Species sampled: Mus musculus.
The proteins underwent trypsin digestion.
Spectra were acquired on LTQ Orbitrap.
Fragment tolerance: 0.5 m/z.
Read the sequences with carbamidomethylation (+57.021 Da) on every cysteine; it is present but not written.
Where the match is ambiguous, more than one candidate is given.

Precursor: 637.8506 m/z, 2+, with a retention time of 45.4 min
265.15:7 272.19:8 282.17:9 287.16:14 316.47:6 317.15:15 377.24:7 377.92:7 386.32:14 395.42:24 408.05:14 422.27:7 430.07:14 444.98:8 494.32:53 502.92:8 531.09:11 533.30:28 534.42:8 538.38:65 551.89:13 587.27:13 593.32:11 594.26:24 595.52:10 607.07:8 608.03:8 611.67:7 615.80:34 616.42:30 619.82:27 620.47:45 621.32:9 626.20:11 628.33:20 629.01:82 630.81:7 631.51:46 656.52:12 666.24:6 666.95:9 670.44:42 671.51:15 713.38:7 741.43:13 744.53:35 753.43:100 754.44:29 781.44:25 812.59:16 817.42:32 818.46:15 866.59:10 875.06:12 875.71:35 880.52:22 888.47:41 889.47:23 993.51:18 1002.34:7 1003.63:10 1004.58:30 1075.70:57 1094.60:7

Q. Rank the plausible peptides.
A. {"AQAEMLHVLTR[Label:13C(6)]": "firm"}

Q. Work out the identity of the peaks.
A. y2-17 at 265.15, y2 at 282.17, y5^2 at 316.47, y3-18 at 377.24, y3 at 395.42, y4 at 494.32, y8^2 at 502.92, y9^2 at 538.38, a6 at 616.42, precursor-18^2 at 629.01, y5 at 631.51, y6 at 744.53, b7 at 781.44, y7 at 875.71, b8 at 880.52, b9 at 993.51, y8 at 1004.58, y9 at 1075.70, b10 at 1094.60